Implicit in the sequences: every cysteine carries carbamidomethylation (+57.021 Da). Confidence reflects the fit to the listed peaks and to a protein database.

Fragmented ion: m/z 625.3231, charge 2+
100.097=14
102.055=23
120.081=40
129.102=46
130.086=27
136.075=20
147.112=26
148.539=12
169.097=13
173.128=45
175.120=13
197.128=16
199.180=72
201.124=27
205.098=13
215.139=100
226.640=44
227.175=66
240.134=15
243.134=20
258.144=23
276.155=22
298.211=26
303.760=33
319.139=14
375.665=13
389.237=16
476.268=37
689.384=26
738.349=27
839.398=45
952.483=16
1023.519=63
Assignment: LENGFNVSLEK (prob. 0.99)
Modified residues: none | Molecular formula: C55H88N14O19 | Monoisotopic mass: 1248.6350 Da | Error: -2.7 ppm | Share of listed intensity explained: 42% | Bond coverage: 6 of 10 | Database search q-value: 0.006 | Species: Drosophila melanogaster | Observed mass: 1248.632 Da | Residues the ladder does not order: L1-E2, N3-F5, N6-V7
Fragment assignments:
- 102.055: imm E
- 120.081: imm F
- 129.102: y1-H2O
- 130.086: y1-NH3
- 147.112: y1
- 215.139: a2
- 243.134: b2
- 258.144: y2-H2O
- 276.155: y2
- 319.139: NGF internal
- 389.237: y3
- 476.268: y4
- 689.384: y6

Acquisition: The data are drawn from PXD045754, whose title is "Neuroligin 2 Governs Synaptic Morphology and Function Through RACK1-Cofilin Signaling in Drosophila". organism=Drosophila melanogaster. Experimental condition: extract: affinity pull-down. Protease: trypsin. Spectra from Q Exactive, fragmentation method HCD.